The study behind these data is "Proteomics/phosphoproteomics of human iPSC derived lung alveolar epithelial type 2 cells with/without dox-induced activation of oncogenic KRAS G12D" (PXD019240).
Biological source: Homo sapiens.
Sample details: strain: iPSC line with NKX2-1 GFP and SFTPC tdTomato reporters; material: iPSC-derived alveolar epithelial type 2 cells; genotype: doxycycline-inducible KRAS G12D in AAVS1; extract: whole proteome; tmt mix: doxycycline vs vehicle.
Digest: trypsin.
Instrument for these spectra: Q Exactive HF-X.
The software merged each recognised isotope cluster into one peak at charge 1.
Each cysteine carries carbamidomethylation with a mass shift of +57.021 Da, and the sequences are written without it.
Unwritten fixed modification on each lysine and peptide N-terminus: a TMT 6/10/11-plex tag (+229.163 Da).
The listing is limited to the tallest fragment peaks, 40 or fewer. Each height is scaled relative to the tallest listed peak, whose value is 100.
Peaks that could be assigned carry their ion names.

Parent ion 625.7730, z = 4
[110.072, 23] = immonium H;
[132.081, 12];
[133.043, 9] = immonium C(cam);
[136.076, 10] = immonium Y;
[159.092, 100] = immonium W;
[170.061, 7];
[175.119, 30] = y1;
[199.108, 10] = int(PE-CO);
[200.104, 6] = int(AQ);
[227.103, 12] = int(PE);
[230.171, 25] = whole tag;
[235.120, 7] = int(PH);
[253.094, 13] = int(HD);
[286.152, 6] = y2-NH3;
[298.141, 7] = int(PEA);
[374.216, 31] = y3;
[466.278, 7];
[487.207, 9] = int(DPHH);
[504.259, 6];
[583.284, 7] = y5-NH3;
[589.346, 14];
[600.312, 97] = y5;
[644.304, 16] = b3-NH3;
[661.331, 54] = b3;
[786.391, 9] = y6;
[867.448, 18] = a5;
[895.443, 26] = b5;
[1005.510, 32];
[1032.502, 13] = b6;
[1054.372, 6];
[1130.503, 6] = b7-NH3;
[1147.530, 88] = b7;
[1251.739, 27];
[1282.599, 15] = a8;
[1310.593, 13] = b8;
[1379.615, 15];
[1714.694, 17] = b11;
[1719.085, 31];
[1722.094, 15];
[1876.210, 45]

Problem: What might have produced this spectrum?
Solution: {"CRDPHHDYCEDWPEAQR": 0.99}